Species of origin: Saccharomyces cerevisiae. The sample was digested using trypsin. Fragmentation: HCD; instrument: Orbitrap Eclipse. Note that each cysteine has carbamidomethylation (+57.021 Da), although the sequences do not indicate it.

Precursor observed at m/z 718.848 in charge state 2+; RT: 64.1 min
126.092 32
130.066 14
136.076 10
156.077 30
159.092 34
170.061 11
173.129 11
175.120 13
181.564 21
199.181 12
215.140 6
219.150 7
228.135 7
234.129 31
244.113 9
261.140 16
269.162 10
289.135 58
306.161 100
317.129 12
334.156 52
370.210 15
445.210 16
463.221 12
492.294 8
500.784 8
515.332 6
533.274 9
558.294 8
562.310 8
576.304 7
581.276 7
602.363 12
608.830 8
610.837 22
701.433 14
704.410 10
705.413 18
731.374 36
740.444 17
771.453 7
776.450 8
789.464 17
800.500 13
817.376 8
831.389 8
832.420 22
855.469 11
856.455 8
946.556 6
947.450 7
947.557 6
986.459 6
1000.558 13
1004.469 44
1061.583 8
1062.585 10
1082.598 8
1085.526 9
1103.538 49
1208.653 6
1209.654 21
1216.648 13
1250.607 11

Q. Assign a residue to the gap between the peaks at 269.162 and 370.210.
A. Measured gap 101.048 versus residue mass 101.048: a match to threonine (T).

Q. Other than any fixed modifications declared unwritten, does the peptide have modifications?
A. No, none to report.

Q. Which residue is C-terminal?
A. It is histidine (H).

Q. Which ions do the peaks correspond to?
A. 156.077 -> y1 +H, 269.162 -> y2 +I, 370.210 -> y3 +T, 533.274 -> y4 +Y, 731.374 -> y6 +PT, 832.420 -> y7 +T, 947.450 -> y8 +D, 1004.469 -> y9 +G, 1103.538 -> y10 +V, 1250.607 -> y11 +F, 334.156 -> b2 +WF, 986.459 -> y9-H2O, 1085.526 -> y10-H2O, 306.161 -> a2, 215.140 -> TI internal, 463.221 -> TPTY internal, 576.304 -> PTYTI internal, 136.076 -> Imm-Y, 159.092 -> Imm-W

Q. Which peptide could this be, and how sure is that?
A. WFVGDTPTYTIH [99%]

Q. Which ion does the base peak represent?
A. m/z 306.161 corresponds to a2, i.e. the first 2 residues (WF), charge 1+, minus CO.